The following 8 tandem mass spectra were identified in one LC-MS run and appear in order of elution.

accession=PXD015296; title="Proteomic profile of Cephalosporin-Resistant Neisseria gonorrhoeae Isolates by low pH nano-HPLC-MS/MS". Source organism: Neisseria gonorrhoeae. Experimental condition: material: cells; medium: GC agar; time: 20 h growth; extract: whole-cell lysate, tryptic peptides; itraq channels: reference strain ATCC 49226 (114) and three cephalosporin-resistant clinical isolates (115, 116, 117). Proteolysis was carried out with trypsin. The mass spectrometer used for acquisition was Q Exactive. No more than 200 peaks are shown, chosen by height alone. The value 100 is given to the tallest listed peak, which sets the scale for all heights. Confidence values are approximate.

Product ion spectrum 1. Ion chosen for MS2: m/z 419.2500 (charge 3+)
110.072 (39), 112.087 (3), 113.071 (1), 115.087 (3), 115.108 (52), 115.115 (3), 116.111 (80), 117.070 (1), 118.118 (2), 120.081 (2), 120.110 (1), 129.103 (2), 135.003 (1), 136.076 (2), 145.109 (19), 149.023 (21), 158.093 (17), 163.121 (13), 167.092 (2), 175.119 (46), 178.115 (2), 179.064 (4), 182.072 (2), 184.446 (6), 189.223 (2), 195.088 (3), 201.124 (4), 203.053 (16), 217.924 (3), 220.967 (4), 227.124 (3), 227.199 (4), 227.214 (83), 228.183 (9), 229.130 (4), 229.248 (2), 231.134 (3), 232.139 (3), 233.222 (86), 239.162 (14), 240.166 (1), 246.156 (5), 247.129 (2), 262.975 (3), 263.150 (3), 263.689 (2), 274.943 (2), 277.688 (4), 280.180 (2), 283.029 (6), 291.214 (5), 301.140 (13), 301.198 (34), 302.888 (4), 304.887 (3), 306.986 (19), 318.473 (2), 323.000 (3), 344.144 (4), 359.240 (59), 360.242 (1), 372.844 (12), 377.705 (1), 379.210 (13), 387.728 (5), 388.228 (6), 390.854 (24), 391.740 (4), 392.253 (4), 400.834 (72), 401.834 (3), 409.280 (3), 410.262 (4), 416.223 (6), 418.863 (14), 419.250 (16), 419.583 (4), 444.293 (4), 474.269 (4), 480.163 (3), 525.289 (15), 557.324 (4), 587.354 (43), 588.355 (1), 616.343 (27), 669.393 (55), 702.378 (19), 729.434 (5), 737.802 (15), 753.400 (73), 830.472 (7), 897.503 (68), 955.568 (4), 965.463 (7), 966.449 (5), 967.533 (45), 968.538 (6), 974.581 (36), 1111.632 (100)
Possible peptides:
  (itraq4)-HK(itraq4)DLDIAR: 99%
Bond coverage: 7 of 7; Neutral mass: 1254.728 Da
Annotation: 110.072 imm H, 112.087 imm R-NH3, 115.108 reporter ion, 115.115 reporter ion, 116.111 reporter ion, 145.109 whole tag, 158.093 y1-NH3, 175.119 y1, 229.130 y2-NH3, 246.156 y2, 277.688 b2^2+, 344.144 internal-DLD, 359.240 y3, 360.242 y3 isotope, 391.740 b4^2+, 419.250 prec^3+, 419.583 prec^3+ isotope, 474.269 y4, 587.354 y5, 588.355 y5 isotope, 616.343 internal-K(itraq4)DLD, 669.393 b3, 702.378 y6, 897.503 b5, 974.581 y7

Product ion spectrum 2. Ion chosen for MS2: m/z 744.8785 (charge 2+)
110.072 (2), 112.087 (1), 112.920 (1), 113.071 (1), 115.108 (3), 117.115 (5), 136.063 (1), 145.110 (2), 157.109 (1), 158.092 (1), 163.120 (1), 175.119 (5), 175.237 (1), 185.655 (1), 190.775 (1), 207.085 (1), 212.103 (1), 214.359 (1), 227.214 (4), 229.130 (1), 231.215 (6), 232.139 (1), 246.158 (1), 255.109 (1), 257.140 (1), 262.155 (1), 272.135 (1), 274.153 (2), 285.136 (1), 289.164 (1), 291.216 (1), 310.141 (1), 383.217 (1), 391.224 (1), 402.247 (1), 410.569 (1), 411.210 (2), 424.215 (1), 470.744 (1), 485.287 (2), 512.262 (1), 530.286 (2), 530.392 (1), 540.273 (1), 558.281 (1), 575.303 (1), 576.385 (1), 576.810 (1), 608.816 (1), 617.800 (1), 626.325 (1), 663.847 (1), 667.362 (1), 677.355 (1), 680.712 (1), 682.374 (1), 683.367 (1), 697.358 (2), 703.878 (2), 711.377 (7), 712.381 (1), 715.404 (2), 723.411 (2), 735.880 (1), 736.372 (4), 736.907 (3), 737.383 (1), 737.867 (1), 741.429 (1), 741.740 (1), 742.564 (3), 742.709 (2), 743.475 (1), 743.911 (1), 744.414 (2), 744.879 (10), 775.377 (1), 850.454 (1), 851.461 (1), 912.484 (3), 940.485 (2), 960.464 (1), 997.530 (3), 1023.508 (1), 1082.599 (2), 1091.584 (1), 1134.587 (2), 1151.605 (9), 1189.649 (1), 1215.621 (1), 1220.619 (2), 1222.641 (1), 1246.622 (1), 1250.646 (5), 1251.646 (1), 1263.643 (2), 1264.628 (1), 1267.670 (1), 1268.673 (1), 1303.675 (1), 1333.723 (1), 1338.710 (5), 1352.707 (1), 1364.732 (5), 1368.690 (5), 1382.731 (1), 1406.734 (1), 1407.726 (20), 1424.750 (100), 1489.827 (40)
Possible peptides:
  (itraq4)-EHFRPEM(ox)INR: 90%
Bond coverage: 8 of 9; Neutral mass: 1487.742 Da
Annotation: 110.072 imm H, 112.087 imm R-NH3, 115.108 reporter ion, 117.115 reporter ion, 145.110 whole tag, 157.109 y1-H2O, 158.092 y1-NH3, 175.119 y1, 246.158 a1, 272.135 y2-NH3, 274.153 b1, 289.164 y2, 383.217 a2, 402.247 y3, 411.210 b2, 470.744 b6^2+, 485.287 y4-CH4SO, 530.286 a3, 540.273 b3-H2O, 558.281 b3, 697.358 b4-NH3, 711.377 y6-CH4SO, 712.381 y6-CH4SO isotope, 735.880 prec-H2O^2+, 736.372 prec-NH3^2+, 744.879 prec^2+, 775.377 y6, 912.484 a6, 940.485 b6, 1151.605 y9-CH4SO, 1215.621 y9, 1250.646 b9-CH4SO, 1251.646 b9-CH4SO isotope

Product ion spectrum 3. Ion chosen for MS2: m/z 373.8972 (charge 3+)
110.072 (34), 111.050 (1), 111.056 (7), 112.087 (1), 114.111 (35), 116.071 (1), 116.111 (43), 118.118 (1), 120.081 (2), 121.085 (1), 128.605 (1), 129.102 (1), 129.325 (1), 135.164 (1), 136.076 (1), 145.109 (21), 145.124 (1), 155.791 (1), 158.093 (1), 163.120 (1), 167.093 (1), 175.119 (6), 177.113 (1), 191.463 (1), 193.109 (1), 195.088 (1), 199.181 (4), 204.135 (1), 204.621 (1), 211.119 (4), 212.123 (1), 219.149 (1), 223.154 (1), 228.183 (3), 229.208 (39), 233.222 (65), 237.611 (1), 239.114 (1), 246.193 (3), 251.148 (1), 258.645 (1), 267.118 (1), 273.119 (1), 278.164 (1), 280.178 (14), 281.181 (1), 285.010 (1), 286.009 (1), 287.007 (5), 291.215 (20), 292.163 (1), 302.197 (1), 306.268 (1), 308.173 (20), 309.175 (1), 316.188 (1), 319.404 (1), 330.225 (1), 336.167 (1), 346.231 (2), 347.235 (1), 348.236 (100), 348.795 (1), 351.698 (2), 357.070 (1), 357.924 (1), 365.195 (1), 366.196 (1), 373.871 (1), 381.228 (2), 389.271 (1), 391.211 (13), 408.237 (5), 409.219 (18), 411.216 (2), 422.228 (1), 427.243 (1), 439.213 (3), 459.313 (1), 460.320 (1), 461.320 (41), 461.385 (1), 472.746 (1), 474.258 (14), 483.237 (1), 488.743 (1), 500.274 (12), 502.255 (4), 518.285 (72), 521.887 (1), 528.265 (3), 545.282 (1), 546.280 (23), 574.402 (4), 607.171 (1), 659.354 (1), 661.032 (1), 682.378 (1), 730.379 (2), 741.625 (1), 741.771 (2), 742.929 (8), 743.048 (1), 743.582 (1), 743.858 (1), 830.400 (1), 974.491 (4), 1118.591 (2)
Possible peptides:
  (itraq4)-YTHLIGK(itraq4): 99%
Bond coverage: 6 of 6; Neutral mass: 1118.670 Da
Annotation: 110.072 imm H, 114.111 reporter ion, 116.111 reporter ion, 136.076 imm Y, 145.109 whole tag, 211.119 internal-TH-CO, 212.123 internal-TH-CO isotope, 223.154 internal-HL-CO, 239.114 internal-TH, 251.148 internal-HL, 280.178 a1, 281.181 a1 isotope, 291.215 y1, 308.173 b1, 309.175 b1 isotope, 330.225 y2-H2O, 348.236 y2, 381.228 a2, 391.211 b2-H2O, 409.219 b2, 461.320 y3, 518.285 a3, 528.265 b3-H2O, 546.280 b3, 574.402 y4

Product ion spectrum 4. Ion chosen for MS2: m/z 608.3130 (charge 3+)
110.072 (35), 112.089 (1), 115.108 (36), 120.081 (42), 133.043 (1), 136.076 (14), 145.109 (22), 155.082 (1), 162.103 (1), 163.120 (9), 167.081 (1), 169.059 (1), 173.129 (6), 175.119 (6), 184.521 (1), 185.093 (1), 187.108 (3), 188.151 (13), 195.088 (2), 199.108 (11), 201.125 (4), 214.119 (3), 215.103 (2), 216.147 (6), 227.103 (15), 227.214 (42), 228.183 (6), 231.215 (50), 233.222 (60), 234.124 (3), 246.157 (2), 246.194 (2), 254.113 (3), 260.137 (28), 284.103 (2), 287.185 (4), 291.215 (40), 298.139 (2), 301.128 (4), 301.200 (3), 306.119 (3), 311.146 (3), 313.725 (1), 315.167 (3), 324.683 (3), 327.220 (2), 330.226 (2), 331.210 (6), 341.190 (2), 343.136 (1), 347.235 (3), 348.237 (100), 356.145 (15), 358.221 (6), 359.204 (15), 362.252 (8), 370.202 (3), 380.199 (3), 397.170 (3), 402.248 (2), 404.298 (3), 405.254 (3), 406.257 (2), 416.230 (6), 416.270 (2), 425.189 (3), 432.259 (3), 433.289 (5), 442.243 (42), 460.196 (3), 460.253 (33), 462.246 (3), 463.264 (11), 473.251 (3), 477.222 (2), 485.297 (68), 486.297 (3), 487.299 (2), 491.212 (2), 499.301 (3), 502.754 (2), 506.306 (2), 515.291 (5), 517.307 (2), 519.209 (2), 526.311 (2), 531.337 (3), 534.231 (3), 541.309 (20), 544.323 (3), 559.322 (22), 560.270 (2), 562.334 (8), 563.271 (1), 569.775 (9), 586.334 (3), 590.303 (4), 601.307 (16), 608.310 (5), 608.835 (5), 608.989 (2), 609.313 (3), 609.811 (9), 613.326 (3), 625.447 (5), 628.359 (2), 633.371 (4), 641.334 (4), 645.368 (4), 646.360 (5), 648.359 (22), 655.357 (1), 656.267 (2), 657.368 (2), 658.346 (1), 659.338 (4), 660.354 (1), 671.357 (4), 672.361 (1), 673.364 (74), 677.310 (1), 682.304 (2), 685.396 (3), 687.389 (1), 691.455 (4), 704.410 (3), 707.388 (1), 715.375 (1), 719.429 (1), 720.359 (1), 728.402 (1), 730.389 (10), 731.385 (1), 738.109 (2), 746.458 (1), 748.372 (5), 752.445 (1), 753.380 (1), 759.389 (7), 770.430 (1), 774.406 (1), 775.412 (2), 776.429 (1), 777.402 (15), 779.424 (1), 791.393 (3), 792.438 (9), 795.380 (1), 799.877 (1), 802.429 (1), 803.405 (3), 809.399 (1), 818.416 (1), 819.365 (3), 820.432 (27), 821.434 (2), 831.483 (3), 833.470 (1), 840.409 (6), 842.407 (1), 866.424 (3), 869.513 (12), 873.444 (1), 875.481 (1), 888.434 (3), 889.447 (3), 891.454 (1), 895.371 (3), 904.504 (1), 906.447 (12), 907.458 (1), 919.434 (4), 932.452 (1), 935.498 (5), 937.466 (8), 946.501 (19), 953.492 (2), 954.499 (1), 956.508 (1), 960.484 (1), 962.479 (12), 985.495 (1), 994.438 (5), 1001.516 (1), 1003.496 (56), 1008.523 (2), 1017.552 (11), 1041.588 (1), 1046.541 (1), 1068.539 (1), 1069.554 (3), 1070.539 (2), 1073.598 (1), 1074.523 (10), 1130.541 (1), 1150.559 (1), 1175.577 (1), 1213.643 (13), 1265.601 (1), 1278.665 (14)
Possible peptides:
  (itraq4)-DVTVNFPEEYHGK(itraq4): 99%
Bond coverage: 12 of 12; Neutral mass: 1821.917 Da
Annotation: 110.072 imm H, 115.108 reporter ion, 120.081 imm F, 136.076 imm Y, 145.109 whole tag, 173.129 internal-VT-CO, 195.088 internal-HG, 199.108 internal-PE-CO, 201.125 internal-VT, 214.119 internal-VN, 227.103 internal-PE, 260.137 b1, 291.215 y1, 301.128 internal-YH, 315.167 internal-TVN, 324.683 y4^2+, 330.226 y2-H2O, 331.210 a2, 341.190 b2-H2O, 348.237 y2, 356.145 internal-PEE, 359.204 b2, 380.199 y5-H2O^2+, 432.259 a3, 442.243 b3-H2O, 460.253 b3, 485.297 y3, 486.297 y3 isotope, 487.299 y3 2nd isotope, 519.209 internal-PEEY, 541.309 b4-H2O, 559.322 b4, 608.310 prec^3+, 645.368 a5, 648.359 y4, 655.357 b5-H2O, 656.267 internal-PEEYH, 673.364 b5, 759.389 y5-H2O, 777.402 y5, 792.438 a6, 802.429 b6-H2O, 803.405 b6-NH3, 820.432 b6, 821.434 b6 isotope, 888.434 y6-H2O, 906.447 y6, 907.458 y6 isotope, 985.495 y7-H2O, 1003.496 y7, 1150.559 y8, 1175.577 b9

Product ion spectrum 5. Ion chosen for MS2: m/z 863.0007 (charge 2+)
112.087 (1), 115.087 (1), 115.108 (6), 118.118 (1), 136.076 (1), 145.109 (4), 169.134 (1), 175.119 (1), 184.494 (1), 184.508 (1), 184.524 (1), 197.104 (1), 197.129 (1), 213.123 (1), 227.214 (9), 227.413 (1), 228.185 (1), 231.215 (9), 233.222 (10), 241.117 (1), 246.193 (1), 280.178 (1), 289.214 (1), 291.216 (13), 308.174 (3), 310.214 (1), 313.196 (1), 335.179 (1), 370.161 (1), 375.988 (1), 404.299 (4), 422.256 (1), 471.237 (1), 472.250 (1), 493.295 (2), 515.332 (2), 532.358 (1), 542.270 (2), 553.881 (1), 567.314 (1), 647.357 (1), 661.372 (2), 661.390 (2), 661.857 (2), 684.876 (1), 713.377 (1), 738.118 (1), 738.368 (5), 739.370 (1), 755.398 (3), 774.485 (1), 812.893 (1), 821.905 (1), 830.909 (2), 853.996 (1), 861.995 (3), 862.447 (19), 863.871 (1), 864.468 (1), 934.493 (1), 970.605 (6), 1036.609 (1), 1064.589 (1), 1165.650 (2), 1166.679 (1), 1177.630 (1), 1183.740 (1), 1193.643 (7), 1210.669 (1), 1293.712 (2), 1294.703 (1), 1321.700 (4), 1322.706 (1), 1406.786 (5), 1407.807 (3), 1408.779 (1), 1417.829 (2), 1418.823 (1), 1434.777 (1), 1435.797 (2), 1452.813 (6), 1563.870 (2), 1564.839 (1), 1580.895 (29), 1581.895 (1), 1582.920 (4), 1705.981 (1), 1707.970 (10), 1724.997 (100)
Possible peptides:
  (itraq4)-YYAGRPVIEQIK(itraq4): 99%
Bond coverage: 9 of 11; Neutral mass: 1723.987 Da
Annotation: 112.087 imm R-NH3, 115.108 reporter ion, 136.076 imm Y, 145.109 whole tag, 280.178 a1, 291.216 y1, 308.174 b1, 310.214 internal-PVI, 404.299 y2, 471.237 b2, 515.332 y3-NH3, 532.358 y3, 542.270 b3, 567.314 internal-PVIEQ, 738.368 b5-NH3, 739.370 b5-NH3 isotope, 755.398 b5, 774.485 y5, 853.996 prec-H2O^2+, 934.493 b7-NH3, 970.605 y7, 1036.609 a8, 1064.589 b8, 1165.650 a9, 1183.740 y9, 1193.643 b9, 1293.712 a10, 1321.700 b10, 1322.706 b10 isotope, 1406.786 a11, 1417.829 y11, 1418.823 y11 isotope, 1434.777 b11, 1724.997 prec

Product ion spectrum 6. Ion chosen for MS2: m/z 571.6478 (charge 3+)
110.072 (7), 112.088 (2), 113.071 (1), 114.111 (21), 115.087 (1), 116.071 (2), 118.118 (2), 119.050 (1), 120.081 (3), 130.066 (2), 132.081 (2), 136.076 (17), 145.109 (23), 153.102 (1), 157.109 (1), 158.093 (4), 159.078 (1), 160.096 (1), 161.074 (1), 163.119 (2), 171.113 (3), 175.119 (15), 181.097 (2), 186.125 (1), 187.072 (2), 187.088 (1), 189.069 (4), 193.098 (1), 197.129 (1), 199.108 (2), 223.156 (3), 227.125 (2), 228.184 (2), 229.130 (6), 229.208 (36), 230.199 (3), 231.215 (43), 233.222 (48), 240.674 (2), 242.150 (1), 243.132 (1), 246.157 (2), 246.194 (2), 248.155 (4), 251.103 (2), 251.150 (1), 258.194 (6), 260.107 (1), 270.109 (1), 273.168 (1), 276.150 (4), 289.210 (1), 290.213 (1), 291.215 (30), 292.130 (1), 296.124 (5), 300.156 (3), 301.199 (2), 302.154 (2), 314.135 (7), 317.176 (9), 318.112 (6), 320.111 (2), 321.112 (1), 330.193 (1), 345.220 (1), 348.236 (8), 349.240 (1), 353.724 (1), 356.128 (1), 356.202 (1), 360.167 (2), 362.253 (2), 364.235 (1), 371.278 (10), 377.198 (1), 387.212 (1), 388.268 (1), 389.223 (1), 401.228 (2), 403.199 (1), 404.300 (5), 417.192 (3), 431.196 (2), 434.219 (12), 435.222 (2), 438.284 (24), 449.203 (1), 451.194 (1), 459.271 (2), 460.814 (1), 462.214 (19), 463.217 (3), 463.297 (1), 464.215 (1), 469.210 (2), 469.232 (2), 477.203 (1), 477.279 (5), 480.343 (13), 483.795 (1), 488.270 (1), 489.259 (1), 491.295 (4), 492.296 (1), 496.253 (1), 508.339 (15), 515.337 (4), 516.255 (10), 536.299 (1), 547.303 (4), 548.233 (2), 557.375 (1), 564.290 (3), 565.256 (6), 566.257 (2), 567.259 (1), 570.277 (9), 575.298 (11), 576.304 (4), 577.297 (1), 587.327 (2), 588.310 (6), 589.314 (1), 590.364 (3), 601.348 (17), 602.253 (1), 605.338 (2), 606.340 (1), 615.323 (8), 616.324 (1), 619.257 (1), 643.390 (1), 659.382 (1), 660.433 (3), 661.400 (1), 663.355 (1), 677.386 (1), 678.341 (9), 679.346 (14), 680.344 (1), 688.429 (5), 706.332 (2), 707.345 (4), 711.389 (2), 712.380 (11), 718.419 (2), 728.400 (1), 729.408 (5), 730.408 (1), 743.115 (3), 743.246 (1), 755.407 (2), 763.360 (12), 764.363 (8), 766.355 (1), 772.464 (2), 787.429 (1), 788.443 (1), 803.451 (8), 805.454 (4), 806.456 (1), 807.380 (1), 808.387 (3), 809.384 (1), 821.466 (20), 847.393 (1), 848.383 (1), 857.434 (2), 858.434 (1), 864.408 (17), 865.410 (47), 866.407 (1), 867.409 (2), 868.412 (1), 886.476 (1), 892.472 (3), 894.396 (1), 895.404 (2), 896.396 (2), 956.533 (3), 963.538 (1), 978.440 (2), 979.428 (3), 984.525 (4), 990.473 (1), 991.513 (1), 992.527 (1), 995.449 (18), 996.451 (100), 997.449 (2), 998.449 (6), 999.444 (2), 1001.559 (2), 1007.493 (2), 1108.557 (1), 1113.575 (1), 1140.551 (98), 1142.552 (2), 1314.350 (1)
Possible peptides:
  (itraq4)-ILHPTDYQYFK(itraq4): 99%
Bond coverage: 9 of 10; Neutral mass: 1711.922 Da
Annotation: 110.072 imm H, 114.111 reporter ion, 120.081 imm F, 136.076 imm Y, 145.109 whole tag, 230.199 a1, 258.194 b1, 291.215 y1, 296.124 internal-PTD-H2O, 314.135 internal-PTD, 353.724 b5^2+, 371.278 b2, 438.284 y2, 451.194 internal-HPTD, 477.203 internal-PTDY, 480.343 a3, 508.339 b3, 601.348 y3, 688.429 b5-H2O, 712.380 y4-NH3, 729.408 y4, 730.408 y4 isotope, 803.451 b6-H2O, 821.466 b6, 892.472 y5, 956.533 a7, 984.525 b7, 990.473 y6-NH3, 1007.493 y6
Probable second peptide in the scan: (itraq4)-MGELMGMAR/2 at m/z 570.28, with 175.119 y1, 246.157 y2, 377.198 y3, 434.219 y4, 462.214 b3, 565.256 y5, 575.298 b4, 678.341 y6, 763.360 b6, 864.408 y8

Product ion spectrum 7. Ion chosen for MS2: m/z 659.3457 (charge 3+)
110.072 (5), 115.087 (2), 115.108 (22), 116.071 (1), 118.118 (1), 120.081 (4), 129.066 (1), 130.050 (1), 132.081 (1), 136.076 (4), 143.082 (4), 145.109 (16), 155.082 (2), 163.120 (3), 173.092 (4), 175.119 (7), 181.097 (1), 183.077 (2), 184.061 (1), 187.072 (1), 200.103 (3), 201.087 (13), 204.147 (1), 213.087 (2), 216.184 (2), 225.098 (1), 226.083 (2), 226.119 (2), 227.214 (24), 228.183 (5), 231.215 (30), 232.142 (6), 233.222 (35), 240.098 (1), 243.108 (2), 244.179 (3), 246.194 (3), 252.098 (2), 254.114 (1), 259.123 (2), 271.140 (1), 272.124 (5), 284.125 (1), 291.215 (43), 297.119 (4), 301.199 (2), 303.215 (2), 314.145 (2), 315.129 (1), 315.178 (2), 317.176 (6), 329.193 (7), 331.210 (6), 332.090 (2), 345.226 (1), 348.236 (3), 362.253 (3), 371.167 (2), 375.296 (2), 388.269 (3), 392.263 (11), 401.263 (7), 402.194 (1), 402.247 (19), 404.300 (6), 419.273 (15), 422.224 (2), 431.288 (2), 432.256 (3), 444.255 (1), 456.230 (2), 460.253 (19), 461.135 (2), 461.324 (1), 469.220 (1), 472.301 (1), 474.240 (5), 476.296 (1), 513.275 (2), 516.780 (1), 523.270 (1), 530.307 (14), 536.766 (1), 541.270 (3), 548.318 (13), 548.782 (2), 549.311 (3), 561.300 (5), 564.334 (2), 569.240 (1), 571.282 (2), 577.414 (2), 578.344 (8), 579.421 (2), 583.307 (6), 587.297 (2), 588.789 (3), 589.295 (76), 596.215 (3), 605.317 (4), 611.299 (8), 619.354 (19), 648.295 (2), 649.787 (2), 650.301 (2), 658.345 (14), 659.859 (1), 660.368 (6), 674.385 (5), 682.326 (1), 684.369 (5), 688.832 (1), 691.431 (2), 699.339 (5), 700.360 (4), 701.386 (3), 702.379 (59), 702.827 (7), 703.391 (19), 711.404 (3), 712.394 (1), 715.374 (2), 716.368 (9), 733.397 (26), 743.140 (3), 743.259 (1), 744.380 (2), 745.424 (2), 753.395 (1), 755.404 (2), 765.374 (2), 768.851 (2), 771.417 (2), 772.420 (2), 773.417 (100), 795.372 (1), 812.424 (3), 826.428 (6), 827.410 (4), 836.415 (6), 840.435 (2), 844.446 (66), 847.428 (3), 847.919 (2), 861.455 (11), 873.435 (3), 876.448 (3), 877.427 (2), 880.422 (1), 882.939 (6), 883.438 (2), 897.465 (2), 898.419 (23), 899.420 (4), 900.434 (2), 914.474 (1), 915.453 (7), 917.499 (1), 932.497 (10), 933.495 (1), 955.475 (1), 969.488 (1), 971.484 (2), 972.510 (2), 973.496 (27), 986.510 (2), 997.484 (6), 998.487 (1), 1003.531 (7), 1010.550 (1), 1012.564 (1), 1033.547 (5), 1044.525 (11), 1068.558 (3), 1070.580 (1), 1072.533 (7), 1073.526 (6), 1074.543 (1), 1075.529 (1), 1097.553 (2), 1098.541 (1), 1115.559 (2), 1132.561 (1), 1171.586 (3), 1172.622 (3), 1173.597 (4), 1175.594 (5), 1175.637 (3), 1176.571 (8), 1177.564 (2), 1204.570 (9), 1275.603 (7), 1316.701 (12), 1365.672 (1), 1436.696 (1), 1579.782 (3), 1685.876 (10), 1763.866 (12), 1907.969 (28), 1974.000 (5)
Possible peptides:
  (itraq4)-SVEELAAEAAQNAEQK(itraq4): 99%
Bond coverage: 15 of 15; Neutral mass: 1975.015 Da
Annotation: 115.087 internal-AA-CO, 115.108 reporter ion, 143.082 internal-AA, 145.109 whole tag, 173.092 internal-AE-CO, 183.077 internal-AE-H2O, 200.103 internal-AQ, 201.087 internal-AE, 204.147 a1, 232.142 b1, 243.108 internal-QN, 254.114 internal-AAE-H2O, 271.140 internal-AAQ, 272.124 internal-AAE, 291.215 y1, 297.119 internal-NAE-H2O, 303.215 a2, 314.145 internal-AQN, 315.129 internal-NAE, 331.210 b2, 401.263 y2-H2O, 402.247 y2-NH3, 419.273 y2, 422.224 y6-H2O^2+, 432.256 a3, 460.253 b3, 530.307 y3-H2O, 548.318 y3, 561.300 a4, 571.282 b4-H2O, 589.295 b4, 619.354 y4, 674.385 a5, 684.369 b5-H2O, 702.379 b5, 716.368 y5-NH3, 733.397 y5, 745.424 a6, 755.404 b6-H2O, 773.417 b6, 844.446 b7, 861.455 y6, 914.474 y7-H2O, 932.497 y7, 933.495 y7 isotope, 973.496 b8, 986.510 y8-NH3, 1003.531 y8, 1044.525 b9, 1097.553 b10-H2O

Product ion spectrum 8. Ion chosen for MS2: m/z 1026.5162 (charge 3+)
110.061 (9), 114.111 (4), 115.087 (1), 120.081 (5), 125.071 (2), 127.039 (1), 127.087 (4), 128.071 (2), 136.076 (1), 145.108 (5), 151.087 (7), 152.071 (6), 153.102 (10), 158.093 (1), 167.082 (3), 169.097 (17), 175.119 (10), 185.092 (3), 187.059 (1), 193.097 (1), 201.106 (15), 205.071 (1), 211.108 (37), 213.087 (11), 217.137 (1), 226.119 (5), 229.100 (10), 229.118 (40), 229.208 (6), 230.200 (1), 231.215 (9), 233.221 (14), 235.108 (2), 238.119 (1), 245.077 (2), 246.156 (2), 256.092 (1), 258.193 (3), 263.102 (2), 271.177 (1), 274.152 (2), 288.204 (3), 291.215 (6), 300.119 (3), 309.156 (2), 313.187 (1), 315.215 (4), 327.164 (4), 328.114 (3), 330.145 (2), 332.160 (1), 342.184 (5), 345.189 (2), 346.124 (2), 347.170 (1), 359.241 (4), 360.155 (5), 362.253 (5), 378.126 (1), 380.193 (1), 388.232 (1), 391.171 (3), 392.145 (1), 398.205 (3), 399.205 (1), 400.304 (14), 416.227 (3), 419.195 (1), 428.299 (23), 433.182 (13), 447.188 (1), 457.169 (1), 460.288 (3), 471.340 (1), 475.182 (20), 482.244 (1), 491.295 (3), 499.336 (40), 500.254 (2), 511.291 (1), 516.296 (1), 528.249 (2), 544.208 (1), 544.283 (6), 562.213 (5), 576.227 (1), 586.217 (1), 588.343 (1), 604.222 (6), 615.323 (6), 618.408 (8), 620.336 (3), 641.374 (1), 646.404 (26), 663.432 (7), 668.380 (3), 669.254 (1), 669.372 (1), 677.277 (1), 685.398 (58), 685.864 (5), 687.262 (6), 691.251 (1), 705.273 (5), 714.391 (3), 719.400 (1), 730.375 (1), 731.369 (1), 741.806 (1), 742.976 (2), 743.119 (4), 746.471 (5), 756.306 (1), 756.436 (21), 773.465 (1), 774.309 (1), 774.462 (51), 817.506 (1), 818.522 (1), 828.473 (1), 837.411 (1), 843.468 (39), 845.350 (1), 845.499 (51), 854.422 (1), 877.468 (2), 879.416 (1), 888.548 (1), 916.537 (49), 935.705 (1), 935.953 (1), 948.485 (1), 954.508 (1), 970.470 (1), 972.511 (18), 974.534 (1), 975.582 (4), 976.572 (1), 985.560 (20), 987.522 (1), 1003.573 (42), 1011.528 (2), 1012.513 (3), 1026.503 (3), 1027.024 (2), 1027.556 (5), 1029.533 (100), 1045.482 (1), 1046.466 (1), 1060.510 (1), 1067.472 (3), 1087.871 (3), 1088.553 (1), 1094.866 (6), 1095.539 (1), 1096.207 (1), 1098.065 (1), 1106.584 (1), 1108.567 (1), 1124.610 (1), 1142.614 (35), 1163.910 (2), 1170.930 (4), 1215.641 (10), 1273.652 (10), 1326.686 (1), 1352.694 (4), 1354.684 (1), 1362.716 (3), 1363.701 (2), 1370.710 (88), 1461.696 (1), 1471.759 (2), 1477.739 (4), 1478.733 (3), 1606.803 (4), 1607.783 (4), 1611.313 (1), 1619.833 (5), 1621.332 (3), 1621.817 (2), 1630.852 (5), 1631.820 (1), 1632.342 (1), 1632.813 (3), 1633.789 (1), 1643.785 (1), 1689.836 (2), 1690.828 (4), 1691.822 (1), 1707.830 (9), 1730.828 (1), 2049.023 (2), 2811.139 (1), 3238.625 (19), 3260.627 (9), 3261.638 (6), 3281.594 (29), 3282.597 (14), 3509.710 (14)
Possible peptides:
  (itraq4)-LGIAFQAASPDFDETPMLGESAPQTALR: 99%
Bond coverage: 26 of 27; Neutral mass: 3076.527 Da
Annotation: 114.111 reporter ion, 120.081 imm F, 145.108 whole tag, 158.093 y1-NH3, 167.082 internal-SP-H2O, 169.097 internal-AP, 175.119 y1, 185.092 internal-SP, 201.106 internal-PM-CO, 213.087 internal-PD, 226.119 internal-PQ, 229.100 internal-PM, 230.200 a1, 235.108 internal-DF-CO, 245.077 internal-DE, 258.193 b1, 263.102 internal-DF, 271.177 y2-NH3, 288.204 y2, 300.119 internal-SPD, 309.156 internal-PQT-H2O, 315.215 b2, 327.164 internal-PQT, 328.114 internal-DET-H2O, 330.145 internal-TPM, 342.184 internal-PML, 346.124 internal-DET, 347.170 internal-AFQ, 359.241 y3, 360.155 internal-PDF, 378.126 internal-DFD, 392.145 internal-FDE, 398.205 internal-APQT, 399.205 internal-PMLG, 400.304 a3, 428.299 b3, 447.188 internal-SPDF, 460.288 y4, 471.340 a4, 475.182 internal-PDFD, 499.336 b4, 511.291 internal-PQTAL, 528.249 internal-PMLGE, 588.343 y5, 604.222 internal-PDFDE, 618.408 a5, 646.404 b5, 685.398 y6, 685.864 y13^2+, 705.273 internal-PDFDET, 746.471 a6, 756.436 y7, 774.462 b6, 817.506 a7, 828.473 b7-NH3, 843.468 y8, 845.499 b7, 888.548 a8, 916.537 b8, 954.508 y9-H2O, 972.511 y9, 985.560 b9-H2O, 1003.573 b9, 1011.528 y10-H2O, 1012.513 y10-NH3, 1029.533 y10, 1124.610 y11-H2O, 1142.614 y11, 1215.641 b11, 1273.652 y12, 1352.694 y13-H2O, 1362.716 b12, 1370.710 y13, 1471.759 y14, 1477.739 b13, 1478.733 b13 isotope, 1689.836 b15-H2O, 1690.828 b15-H2O isotope, 1691.822 b15-H2O 2nd isotope, 1707.830 b15, 2049.023 b18